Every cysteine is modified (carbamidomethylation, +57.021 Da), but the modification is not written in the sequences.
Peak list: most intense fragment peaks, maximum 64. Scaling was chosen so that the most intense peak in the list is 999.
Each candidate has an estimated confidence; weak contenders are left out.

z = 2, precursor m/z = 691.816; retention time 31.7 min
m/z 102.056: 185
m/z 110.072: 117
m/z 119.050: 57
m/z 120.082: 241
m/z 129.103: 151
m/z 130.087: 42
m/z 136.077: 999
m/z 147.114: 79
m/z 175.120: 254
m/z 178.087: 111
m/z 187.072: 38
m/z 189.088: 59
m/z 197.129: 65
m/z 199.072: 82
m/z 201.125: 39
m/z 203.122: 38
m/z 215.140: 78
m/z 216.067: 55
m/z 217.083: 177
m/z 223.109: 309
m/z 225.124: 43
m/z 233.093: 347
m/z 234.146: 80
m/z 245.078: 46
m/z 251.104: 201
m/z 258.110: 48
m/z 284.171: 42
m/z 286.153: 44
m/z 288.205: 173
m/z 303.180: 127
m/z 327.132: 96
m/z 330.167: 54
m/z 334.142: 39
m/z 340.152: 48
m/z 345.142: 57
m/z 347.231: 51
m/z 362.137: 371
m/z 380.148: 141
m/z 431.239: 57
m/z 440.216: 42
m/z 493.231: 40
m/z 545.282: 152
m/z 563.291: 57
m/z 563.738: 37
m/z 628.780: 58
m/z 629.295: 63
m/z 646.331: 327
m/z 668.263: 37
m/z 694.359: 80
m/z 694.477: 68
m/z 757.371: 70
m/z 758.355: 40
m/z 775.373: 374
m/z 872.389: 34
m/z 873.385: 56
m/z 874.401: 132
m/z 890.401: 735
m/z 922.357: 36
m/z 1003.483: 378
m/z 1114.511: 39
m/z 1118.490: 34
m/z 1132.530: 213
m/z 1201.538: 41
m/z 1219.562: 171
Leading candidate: YSELDETNQQR
Estimated probability: 99%
Close rivals: nothing close
Modified residues: none; Theoretical neutral mass: 1381.6110 Da; Explained intensity: 71%; Bonds covered: 10 of 10; From protein: Arf family guanine nucleotide exchange factor (SEC7, Q5ANF9); Measured neutral mass: 1381.617 Da; Order not fixed by the main ion series: none
Interpreted peaks: 102.056 is imm E, 136.077 is imm Y, 175.120 is y1, 189.088 is int(SE-CO), 199.072 is int(SE-H2O), 217.083 is int(SE), 223.109 is a2, 233.093 is b2-H2O, 245.078 is int(DE), 251.104 is b2, 286.153 is y2-NH3, 303.180 is y2, 327.132 is int(ETN-H2O), 330.167 is int(SEL), 345.142 is int(ETN), 362.137 is b3-H2O, 380.148 is b3, 431.239 is y3, 493.231 is b4, 545.282 is y4, 646.331 is y5, 758.355 is y6-NH3, 775.373 is y6, 872.389 is y7-H2O, 890.401 is y7, 1003.483 is y8, 1114.511 is y9-H2O, 1132.530 is y9, 1219.562 is y10

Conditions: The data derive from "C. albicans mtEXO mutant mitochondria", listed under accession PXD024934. The sample analysed here came from Candida albicans. Sample details: material: isolated mitochondria; extract: FASP trypsin digest. The enzyme used for digestion was trypsin. The mass spectrometer used was LTQ Orbitrap Elite, with HCD as the fragmentation method.